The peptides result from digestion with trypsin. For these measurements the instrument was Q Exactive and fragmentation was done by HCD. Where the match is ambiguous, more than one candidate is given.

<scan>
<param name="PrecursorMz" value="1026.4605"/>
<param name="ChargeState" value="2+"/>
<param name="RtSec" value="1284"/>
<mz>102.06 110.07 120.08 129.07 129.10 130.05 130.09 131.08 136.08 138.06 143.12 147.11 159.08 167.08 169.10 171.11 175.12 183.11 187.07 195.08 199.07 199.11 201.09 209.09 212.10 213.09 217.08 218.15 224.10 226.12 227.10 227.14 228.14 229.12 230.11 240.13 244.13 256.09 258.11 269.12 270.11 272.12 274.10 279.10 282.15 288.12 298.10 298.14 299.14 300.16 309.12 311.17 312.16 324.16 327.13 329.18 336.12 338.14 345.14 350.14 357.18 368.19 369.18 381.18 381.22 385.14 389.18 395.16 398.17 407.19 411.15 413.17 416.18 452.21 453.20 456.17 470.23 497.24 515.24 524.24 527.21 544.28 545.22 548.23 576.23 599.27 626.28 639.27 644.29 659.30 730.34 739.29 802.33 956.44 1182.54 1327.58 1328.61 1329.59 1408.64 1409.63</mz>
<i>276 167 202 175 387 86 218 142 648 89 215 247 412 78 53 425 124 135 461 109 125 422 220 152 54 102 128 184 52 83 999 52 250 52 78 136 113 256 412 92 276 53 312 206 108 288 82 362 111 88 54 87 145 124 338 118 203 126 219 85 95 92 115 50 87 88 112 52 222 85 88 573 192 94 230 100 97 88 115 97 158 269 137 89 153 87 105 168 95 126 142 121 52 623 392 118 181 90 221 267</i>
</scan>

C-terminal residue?
That is lysine (K).

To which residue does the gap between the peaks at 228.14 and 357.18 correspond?
Delta = 129.04; match: glutamate (E) (residue mass 129.04).

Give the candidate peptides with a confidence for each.
VAGESAEPEPEPEADYYAK - 0.99

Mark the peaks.
136.08 [immonium Y], 956.44 [y8+], 413.17 [internal-PEAD], 171.11 [b2+], 258.11 [internal-AGE], 1182.54 [y10+], 129.10 [y1-H2O+], 298.14 [internal-AEP], 274.10 [internal-GES], 288.12 [internal-ESA], 102.06 [immonium E], 270.11 [internal-ESA-H2O], 544.28 [y4+], 256.09 [internal-GES-H2O], 228.14 [b3+], 147.11 [y1+], 453.20 [internal-EPEP], 1408.64 [y12+], 345.14 [internal-AGES], 130.09 [y1-NH3+], 143.12 [a2+], 218.15 [y2+], 639.27 [internal-PEPEAD], 576.23 [internal-PEADY], 730.34 [y6+], 659.30 [y5+], 324.16 [internal-PEP], 739.29 [internal-PEADYY], 329.18 [a4+], 515.24 [b6+], 626.28 [b7-H2O+], 524.24 [internal-PEPEA], 357.18 [b4+], 644.29 [b7+], 497.24 [b6-H2O+], 381.22 [y3+], 350.14 [internal-ADY]

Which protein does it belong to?
Transforming growth factor beta-1 proprotein (TGFB1, P01137), residues 88 to 106.

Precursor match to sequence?
m/z (calc) = 1026.4576; error = +2.8 ppm.

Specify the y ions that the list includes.
y1, y2, y3, y4, y5, y6, y8, y10 and y12.